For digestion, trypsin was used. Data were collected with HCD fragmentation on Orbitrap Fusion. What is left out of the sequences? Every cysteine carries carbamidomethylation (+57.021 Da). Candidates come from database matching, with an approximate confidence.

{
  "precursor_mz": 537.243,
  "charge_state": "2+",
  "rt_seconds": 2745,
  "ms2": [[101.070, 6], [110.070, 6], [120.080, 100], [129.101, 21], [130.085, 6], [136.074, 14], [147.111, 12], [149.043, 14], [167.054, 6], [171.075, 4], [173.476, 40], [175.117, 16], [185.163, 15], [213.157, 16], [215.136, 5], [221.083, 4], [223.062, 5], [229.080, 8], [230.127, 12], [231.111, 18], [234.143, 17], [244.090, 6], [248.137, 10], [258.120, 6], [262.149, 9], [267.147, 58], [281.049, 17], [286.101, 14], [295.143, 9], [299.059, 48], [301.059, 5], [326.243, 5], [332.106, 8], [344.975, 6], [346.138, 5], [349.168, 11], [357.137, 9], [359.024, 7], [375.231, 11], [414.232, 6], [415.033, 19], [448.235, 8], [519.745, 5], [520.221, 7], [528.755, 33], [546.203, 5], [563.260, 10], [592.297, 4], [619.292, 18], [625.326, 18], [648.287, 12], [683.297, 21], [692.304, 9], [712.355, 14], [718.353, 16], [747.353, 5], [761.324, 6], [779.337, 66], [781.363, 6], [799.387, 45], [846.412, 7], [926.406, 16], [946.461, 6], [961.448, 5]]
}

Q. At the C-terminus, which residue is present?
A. That is lysine (K).

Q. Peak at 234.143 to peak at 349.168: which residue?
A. They sit 115.025 apart, and that matches aspartate (D) (residue mass 115.027).

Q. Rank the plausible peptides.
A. FFSEDVDSK
Reliability: secure, 99%

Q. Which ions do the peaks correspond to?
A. 147.111 is y1, 234.143 is y2, 349.168 is y3, 448.235 is y4, 563.260 is y5, 692.304 is y6, 779.337 is y7, 926.406 is y8, 295.143 is b2, 129.101 is y1-H2O, 130.085 is y1-NH3, 761.324 is y7-H2O, 267.147 is a2, 332.106 is int. SED, 120.080 is Imm-F

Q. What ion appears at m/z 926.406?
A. That's y8 at m/z 926.406, in other words the last 8 residues (FSEDVDSK), charge 1+.

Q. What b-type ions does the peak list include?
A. b2.

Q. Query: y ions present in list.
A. y1, y2, y3, y4, y5, y6, y7 and y8.

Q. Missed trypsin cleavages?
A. No site was missed.